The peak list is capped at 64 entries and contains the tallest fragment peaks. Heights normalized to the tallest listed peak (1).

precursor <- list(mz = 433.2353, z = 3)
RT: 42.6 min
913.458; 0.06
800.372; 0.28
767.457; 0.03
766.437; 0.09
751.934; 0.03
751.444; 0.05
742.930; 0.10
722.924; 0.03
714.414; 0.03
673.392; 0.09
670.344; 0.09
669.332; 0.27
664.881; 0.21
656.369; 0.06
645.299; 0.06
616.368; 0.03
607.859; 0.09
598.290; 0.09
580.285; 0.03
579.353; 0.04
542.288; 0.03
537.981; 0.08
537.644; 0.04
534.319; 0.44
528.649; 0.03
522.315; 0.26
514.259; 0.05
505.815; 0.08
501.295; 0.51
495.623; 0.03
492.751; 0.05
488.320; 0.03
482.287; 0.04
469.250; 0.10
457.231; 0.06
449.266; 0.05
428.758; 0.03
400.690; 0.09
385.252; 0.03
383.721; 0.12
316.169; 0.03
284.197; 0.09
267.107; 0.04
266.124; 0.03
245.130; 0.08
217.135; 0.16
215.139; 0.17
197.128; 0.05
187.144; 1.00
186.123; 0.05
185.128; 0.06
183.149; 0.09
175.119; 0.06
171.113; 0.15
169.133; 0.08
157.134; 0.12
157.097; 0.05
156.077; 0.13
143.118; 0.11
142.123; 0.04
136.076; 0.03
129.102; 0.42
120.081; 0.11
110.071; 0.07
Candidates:
1. TIVAIMAEGKQH 0.99
Elemental formula: C56H96N16O17S
Calculated mass: 1296.6860 Da
Bond coverage: 8 of 11
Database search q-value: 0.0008
From protein: Malignant T-cell-amplified sequence 1 (MCTS1, Q9ULC4)
Precursor neutral mass: 1296.684 Da
Residues whose order the peaks leave open: T1-I2, G9-Q11
What each peak is:
| m/z | ion |
|---|---|
| 156.077 | y1 +H |
| 469.250 | y4 +GKQ |
| 598.290 | y5 +E |
| 669.332 | y6 +A |
| 800.372 | y7 +M |
| 400.690 | y7(2+) |
| 913.458 | y8 +I |
| 457.231 | y8(2+) |
| 492.751 | y9(2+) +A |
| 542.288 | y10(2+) +V |
| 215.139 | b2 +TI |
| 266.124 | y2-H2O |
| 267.107 | y2-NH3 |
| 580.285 | y5-H2O |
| 197.128 | b2-H2O |
| 187.144 | a2 |
| 284.197 | IVA internal |
| 316.169 | AIM internal |
| 110.071 | H immonium |

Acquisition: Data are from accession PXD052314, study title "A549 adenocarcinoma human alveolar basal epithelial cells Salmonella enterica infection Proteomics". Organisms in this study: Escherichia coli and Homo sapiens. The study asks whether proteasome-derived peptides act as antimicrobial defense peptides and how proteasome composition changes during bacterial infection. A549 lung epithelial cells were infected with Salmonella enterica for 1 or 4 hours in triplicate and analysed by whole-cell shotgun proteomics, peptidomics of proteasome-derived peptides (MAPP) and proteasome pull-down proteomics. Digestion: none; peptides measured without protease treatment. These are HCD spectra acquired on Orbitrap Exploris 480.